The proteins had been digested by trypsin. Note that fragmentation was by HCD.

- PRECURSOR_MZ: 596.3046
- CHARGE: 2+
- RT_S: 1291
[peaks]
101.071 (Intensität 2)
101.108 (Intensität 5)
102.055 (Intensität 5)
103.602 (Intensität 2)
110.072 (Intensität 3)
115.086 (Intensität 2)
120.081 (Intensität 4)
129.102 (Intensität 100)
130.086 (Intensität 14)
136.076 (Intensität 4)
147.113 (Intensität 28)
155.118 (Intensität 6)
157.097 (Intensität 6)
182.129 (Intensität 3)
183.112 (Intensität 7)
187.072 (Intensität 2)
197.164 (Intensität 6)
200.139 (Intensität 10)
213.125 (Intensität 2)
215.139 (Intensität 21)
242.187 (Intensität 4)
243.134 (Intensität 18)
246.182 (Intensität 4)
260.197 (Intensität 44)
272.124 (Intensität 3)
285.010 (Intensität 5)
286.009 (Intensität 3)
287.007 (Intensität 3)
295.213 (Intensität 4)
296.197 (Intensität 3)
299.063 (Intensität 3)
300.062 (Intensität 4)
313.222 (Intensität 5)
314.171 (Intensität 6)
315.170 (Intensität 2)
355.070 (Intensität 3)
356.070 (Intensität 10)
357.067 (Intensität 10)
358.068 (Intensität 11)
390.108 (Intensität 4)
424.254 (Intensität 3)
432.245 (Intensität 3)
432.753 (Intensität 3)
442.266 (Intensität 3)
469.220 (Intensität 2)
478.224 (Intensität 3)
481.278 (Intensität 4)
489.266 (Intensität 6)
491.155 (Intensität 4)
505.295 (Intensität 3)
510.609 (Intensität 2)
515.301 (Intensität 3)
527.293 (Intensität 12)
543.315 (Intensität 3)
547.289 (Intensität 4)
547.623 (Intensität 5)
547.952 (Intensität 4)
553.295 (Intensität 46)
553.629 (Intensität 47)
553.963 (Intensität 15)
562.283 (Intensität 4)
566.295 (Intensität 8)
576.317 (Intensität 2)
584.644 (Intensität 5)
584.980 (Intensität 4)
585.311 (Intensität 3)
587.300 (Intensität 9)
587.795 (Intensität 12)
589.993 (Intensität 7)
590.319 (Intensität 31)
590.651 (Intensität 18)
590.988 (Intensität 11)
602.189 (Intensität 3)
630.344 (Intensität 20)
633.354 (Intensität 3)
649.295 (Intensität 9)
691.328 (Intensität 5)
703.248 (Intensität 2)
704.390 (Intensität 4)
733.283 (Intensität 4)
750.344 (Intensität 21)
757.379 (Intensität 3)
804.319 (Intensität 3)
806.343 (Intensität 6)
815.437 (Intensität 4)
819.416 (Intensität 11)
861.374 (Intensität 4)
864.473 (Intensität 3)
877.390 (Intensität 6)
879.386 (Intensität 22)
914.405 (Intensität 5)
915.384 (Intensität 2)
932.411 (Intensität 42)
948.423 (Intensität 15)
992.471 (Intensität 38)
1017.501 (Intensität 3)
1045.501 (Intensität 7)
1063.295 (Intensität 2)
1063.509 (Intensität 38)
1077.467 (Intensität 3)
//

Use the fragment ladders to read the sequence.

The precursor appears at m/z 596.3046 with charge 2+; its neutral mass is 1190.595 Da.

y series, read from the C-terminus, starting from water plus a proton (19.018):
y1 147.113: +128.095 = K
y2 260.197: +113.084 = L/I
y4 432.245: +172.048 = perhaps D + G (order unknown)
y5 489.266: +57.021 = G
y6 649.295: +160.029 = C(+57.02)
y7 750.344: +101.049 = T
y8 879.386: +129.042 = E
y9 992.471: +113.085 = L/I
y10 1063.509: +71.038 = A
Remaining mass between the last y ion and MH+: 128.09 = K

The b series goes from the N-terminus, and its starting value is a proton (1.007):
b2 200.139: +199.132 = perhaps A + K (order unknown)
b3 313.222: +113.083 = L/I
b4 442.266: +129.044 = E
b5 543.315: +101.049 = T
b(n) 932.411: +389.096 = a gap, left open
b(n) 1045.501: +113.090 = L/I
Step from the final b ion to the whole peptide (MH+ - H2O): 128.09 = K

Result: KALETC(cam)G[172.048]LK, incomplete where a mass is shown. Any L could be I.

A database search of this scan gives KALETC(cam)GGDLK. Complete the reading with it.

- GD: calculated 172.048, observed 172.048
The whole peptide comes to 1190.597 Da, against 1190.595 measured.

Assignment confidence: 99%
Assigned peaks: 101.108 [a1], 102.055 [immonium E], 129.102 [y1-H2O], 130.086 [y1-NH3], 147.113 [y1], 182.129 [b2-H2O], 183.112 [b2-NH3], 200.139 [b2], 242.187 [y2-H2O], 260.197 [y2], 295.213 [b3-H2O], 296.197 [b3-NH3], 313.222 [b3], 314.171 [int(ALE)], 390.108 [int(C(cam)GGD)], 424.254 [b4-H2O], 432.245 [y4], 442.266 [b4], 489.266 [y5], 543.315 [b5], 587.300 [prec-H2O(2+)], 587.795 [prec-NH3(2+)], 649.295 [y6], 750.344 [y7], 861.374 [y8-H2O], 879.386 [y8], 914.405 [b9-H2O], 915.384 [b9-NH3], 932.411 [b9], 992.471 [y9], 1017.501 [a10], 1045.501 [b10], 1063.509 [y10]